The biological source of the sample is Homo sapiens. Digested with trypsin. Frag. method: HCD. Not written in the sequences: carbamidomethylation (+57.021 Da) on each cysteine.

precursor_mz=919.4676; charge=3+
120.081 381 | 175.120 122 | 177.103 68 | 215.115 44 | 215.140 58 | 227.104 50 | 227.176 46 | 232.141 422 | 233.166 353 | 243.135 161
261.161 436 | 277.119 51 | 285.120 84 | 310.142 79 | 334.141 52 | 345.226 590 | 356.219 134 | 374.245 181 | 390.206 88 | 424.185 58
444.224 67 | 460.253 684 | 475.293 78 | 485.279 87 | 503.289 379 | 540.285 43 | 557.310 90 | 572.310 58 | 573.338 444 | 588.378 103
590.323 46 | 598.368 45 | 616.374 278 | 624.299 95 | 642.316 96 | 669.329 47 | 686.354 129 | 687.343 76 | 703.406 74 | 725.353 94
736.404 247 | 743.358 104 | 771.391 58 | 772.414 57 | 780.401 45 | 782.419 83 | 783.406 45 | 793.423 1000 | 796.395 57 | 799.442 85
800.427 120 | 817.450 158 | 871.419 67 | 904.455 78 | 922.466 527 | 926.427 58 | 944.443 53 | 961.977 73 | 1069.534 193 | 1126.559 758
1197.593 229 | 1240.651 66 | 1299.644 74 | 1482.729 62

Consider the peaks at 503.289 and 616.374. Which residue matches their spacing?
The two peaks differ by 113.085; this matches leucine or isoleucine (L/I), residue mass 113.084.

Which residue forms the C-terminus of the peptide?
R (arginine).

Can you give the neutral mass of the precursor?
The calculation (m/z − 1.00728) × 3 returns 2755.381 Da.

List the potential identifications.
#1 FLLEISNPETLSNTAGFEGYIDLGR [confident, 99%]

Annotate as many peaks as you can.
793.42 -> y7, 1126.56 -> y10, 460.25 -> y4, 345.23 -> y3, 922.47 -> y8, 573.34 -> y5, 261.16 -> b2, 232.14 -> y2, 120.08 -> imm(F), 503.29 -> b4, 233.17 -> a2, 616.37 -> b5, 736.40 -> y6, 1197.59 -> y11, 1069.53 -> y9, 374.25 -> b3, 243.14 -> int LE, 817.45 -> b7, 356.22 -> int LLE, 175.12 -> y1, 800.43 -> b7-17, 588.38 -> a5, 642.32 -> int PETLSN, 485.28 -> b4-18, 799.44 -> b7-18, 904.46 -> y8-18, 475.29 -> a4, 703.41 -> b6, 1240.65 -> b11-17, 215.14 -> int TL, 334.14 -> int GFE, 277.12 -> int FE, 227.10 -> int PE, 227.18 -> int LL, 598.37 -> b5-18, 215.12 -> y2-17

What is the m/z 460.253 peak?
The ion observed at m/z 460.253 is y4. It represents the last 4 residues (DLGR), charge 1+.

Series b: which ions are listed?
b2, b3, b4, b5, b6 and b7.